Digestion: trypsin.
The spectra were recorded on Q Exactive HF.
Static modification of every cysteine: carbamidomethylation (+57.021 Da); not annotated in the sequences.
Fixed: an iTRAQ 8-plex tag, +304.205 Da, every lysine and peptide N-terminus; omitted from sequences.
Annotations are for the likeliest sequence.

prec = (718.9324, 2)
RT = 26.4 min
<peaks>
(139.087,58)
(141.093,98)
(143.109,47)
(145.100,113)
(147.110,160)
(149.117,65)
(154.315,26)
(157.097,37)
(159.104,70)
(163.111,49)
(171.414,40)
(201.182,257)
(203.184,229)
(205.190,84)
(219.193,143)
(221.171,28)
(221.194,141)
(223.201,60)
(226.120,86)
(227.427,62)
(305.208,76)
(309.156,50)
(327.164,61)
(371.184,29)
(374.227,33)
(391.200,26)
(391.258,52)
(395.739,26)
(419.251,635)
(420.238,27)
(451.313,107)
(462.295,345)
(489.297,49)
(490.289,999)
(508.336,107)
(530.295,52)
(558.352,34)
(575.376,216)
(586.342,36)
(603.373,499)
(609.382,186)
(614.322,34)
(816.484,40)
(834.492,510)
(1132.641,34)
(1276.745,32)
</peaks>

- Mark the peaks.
  490.289	b(2)+
419.251	b(1)+
834.492	y(5)+
603.373	b(3)+
462.295	a(2)+
575.376	a(3)+
609.382	y(3)+
508.336	y(2)+
451.313	y(1)+
305.208	whole tag
327.164	int. PQT
391.258	a(1)+
309.156	int. PQT-H2O
816.484	y(5)-H2O+
586.342	b(3)-NH3+

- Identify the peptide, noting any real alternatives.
  NAIPQTGK (98%)

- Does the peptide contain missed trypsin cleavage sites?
  No.

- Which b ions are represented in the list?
  b1, b2 and b3.

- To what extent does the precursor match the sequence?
  Computed m/z 718.9377, giving -7.4 ppm error.